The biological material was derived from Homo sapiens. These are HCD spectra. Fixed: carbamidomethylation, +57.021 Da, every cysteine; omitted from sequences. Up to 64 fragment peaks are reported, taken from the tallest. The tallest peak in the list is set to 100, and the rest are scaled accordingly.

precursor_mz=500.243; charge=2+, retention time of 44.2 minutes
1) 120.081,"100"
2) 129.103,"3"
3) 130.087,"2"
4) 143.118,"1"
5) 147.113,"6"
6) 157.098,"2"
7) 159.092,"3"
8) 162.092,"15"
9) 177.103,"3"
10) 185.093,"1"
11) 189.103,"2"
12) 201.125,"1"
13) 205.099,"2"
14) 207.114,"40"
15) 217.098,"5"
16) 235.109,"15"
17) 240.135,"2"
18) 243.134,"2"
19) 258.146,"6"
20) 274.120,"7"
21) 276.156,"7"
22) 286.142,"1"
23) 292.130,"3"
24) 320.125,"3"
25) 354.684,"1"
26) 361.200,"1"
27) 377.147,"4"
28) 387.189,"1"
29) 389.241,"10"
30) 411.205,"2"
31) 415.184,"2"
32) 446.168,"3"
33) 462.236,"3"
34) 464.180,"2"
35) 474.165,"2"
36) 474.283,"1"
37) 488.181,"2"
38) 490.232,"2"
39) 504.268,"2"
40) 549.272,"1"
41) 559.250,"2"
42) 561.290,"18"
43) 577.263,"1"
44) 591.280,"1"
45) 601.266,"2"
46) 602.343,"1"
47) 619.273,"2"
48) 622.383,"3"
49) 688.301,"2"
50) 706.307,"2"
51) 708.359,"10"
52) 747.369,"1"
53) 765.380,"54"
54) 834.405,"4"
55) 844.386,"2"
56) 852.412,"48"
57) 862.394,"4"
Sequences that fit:
  FSGFGDLEK | 0.99
Monoisotopic mass: 998.4709 Da; Explained intensity: 84%; Protein match: Follicle-stimulating hormone receptor (FSHR, P23945); Residues: 66-74; Observed mass: 998.471 Da; Order taken from the database: none
Fragment annotation: 120.081 -> F immonium, 129.103 -> y1-H2O, 130.087 -> y1-NH3, 147.113 -> y1, 177.103 -> int. GF-CO, 205.099 -> int. GF, 207.114 -> a2, 217.098 -> b2-H2O, 235.109 -> b2, 243.134 -> int. LE, 258.146 -> y2-H2O, 274.120 -> b3-H2O, 276.156 -> y2, 286.142 -> int. GDL, 292.130 -> b3, 320.125 -> int. FGD, 354.684 -> y6²⁺, 377.147 -> int. GFGD, 389.241 -> y3, 415.184 -> int. GDLE, 504.268 -> y4, 561.290 -> y5, 708.359 -> y6, 747.369 -> y7-H2O, 765.380 -> y7, 834.405 -> y8-H2O, 852.412 -> y8